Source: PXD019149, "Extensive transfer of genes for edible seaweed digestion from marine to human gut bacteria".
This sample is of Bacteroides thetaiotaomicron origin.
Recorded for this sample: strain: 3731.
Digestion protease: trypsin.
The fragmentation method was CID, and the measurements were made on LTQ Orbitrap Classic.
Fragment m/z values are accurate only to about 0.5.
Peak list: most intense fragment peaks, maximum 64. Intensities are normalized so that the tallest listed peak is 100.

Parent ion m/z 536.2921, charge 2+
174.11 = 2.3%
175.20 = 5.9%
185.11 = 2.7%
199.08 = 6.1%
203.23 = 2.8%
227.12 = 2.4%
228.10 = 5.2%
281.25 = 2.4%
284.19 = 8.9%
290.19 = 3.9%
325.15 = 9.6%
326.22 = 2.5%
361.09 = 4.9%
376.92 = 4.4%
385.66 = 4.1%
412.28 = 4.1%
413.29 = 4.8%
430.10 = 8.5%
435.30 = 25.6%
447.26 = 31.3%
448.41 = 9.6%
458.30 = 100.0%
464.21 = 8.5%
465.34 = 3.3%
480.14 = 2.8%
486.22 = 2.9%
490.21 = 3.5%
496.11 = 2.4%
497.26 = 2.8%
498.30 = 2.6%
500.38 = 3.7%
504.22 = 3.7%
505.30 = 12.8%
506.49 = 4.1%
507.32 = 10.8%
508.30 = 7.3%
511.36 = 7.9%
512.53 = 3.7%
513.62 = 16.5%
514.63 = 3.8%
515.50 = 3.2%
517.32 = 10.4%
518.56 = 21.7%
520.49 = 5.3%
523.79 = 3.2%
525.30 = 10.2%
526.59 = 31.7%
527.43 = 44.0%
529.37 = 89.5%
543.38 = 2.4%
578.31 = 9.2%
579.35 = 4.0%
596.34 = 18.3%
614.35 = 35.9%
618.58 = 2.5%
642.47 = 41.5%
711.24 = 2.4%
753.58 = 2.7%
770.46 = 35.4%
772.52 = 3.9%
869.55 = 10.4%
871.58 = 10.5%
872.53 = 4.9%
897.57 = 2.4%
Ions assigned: {"b2-H2O": 185.11, "b2": 203.23, "b3-H2O": 284.19, "b4-H2O": 412.28, "b4-NH3": 413.29, "y8^2+": 435.30, "y4": 458.30, "y5-H2O": 511.36, "y5-H2O iso1": 512.53, "b5-H2O": 525.30, "prec-H2O^2+": 527.43, "y5": 529.37, "b5": 543.38, "b6-H2O": 596.34, "b6": 614.35, "y6": 642.47, "y7": 770.46, "y8": 869.55, "b9": 897.57}
Likeliest peptide: TTVQLAPGER
ID confidence: 99%
Other contenders: nothing close
Monoisotopic mass: 1070.5720 Da
Error: -2.2 ppm
Explained intensity: 59%
Bond coverage: 6 of 9
Precursor neutral mass: 1070.570 Da
Residues whose order the peaks leave open: P7-E9